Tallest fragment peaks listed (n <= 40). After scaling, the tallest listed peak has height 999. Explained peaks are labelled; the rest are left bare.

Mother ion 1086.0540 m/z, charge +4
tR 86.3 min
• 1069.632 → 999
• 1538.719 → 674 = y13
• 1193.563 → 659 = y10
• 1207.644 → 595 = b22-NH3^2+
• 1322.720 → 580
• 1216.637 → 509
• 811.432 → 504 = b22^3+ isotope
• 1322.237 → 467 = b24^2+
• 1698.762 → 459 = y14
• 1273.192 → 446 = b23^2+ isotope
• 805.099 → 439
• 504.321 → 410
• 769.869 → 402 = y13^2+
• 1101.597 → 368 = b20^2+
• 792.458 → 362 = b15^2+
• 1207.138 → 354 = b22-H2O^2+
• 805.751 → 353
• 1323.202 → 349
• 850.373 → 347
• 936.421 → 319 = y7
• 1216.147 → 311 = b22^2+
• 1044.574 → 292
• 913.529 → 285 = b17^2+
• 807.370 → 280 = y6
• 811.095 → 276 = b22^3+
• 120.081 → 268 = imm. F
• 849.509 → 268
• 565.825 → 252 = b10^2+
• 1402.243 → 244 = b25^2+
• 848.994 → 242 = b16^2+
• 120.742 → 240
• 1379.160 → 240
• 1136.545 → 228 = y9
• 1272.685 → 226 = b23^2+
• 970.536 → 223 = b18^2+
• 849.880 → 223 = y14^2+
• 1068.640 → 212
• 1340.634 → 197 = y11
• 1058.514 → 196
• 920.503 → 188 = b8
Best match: RPFLAPHTPLPSGLVLENFDQTIVC[Carbamidomethyl]PTFGSLENQQDFR [0.90]
PTMs: carbamidomethylation on C25 | Chemical formula: C196H298N52O58S | Precursor mass error: +4.2 ppm | Cleavages seen: 16 of 37 | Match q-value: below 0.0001 | From protein: Anoctamin (Ano6, A0A2I3BPX3) | Organism: Mus musculus | Stretches of unproven order: R1-T8, P9-L10, P11-V15, F19-D20, Q21-T22, P26-T27, S30-L31, N33-R38

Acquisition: Sample source (organism): Mus musculus. Conditions of this sample: material: primary myoblasts; genotype: floxed control (Tnf flox); time: 2 days differentiation; extract: cytoplasmic protein fraction. Protease for the digest: trypsin. Recorded with HCD fragmentation (instrument: Orbitrap Exploris 480).